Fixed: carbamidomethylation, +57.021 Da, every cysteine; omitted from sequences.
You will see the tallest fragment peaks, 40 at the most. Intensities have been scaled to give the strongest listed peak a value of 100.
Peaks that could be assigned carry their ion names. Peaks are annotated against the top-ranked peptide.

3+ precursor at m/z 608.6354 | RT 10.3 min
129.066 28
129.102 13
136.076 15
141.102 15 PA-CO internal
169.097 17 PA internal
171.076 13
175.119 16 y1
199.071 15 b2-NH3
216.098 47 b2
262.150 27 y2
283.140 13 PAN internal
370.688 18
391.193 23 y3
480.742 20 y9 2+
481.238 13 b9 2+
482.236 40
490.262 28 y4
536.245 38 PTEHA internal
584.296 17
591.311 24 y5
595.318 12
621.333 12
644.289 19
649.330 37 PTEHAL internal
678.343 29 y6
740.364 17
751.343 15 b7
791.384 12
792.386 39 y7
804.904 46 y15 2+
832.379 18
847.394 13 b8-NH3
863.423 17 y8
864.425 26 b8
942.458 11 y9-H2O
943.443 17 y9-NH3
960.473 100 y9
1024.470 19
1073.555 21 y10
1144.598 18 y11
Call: TNPTEHALPANSTVESR, secure, 99%
Mods: none; Formula: C75H122N24O29; Precursor mass error: +1.9 ppm; Cleavages seen: 12 of 16; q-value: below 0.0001; Protein's organism: Canis lupus; Stretches of unproven order: T1-N2, P3-H6

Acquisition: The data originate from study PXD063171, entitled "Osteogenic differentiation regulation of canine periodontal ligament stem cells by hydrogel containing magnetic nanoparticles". Species of origin: Canis lupus lupus. Recorded for this sample: material: periodontal ligament stem cells. Proteins were proteolysed with trypsin. The measurements were made on Q Exactive.